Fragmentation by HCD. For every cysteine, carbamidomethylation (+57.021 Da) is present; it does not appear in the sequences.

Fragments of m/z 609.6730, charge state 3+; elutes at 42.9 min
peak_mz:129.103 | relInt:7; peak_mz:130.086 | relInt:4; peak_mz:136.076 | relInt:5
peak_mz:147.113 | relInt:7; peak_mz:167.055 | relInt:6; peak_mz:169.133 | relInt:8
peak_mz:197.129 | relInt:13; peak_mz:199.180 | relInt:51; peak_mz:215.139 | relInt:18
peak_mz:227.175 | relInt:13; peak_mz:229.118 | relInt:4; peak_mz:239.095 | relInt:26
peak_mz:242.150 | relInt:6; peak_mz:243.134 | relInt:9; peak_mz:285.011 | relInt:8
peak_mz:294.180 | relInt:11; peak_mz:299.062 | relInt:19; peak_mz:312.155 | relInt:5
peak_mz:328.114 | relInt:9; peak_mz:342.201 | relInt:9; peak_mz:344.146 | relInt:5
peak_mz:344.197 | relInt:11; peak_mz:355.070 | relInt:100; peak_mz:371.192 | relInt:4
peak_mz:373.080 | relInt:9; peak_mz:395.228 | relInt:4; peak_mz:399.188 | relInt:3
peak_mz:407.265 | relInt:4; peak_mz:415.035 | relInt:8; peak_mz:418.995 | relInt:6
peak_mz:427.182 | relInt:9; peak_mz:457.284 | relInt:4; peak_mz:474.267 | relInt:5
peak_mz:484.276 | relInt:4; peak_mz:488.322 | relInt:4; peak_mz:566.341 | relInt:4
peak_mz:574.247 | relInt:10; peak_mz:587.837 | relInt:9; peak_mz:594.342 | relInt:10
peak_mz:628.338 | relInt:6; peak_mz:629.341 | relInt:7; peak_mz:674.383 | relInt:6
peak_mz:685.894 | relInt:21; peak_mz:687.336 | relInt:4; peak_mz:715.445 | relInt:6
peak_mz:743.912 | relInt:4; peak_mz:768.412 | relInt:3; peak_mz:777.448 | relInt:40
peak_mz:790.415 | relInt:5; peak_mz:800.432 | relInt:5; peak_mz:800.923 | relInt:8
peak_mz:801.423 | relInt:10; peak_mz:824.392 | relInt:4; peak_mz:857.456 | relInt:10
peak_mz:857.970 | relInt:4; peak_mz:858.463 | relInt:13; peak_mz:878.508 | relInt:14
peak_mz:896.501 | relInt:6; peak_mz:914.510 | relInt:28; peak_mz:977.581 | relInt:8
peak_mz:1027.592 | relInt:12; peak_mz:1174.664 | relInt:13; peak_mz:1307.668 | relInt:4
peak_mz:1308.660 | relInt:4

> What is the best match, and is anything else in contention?
* LLDDPVFIHPSSVLFK, confident, 99%

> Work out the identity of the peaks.
129.10 (y1-H2O) | 130.09 (y1-NH3) | 147.11 (y1) | 199.18 (a2) | 227.18 (b2) | 294.18 (y2) | 312.16 (DPV internal) | 328.11 (DDP internal) | 342.20 (b3) | 344.15 (LDD internal) | 344.20 (PVF internal) | 371.19 (PSSV internal) | 407.27 (y3) | 427.18 (DDPV internal) | 457.28 (PVFI internal) | 484.28 (PSSVL internal) | 488.32 (y4-H2O) | 587.84 (y10^2) | 594.34 (PVFIH internal) | 685.89 (y12^2) | 777.45 (y7) | 800.92 (y14^2) | 801.42 (y14^2 13C) | 857.46 (y15^2) | 896.50 (y8-H2O) | 914.51 (y8) | 1027.59 (y9) | 1174.66 (y10)

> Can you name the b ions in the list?
b2 and b3.

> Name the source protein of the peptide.
Probable ATP-dependent RNA helicase DHX37 (DHX37, Q8IY37), residues 959 to 974.

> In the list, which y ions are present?
y1, y2, y3, y7, y8, y9, y10, y12, y14 and y15.

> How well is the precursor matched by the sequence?
Since the calculated m/z is 609.6732, the error works out to -0.4 ppm.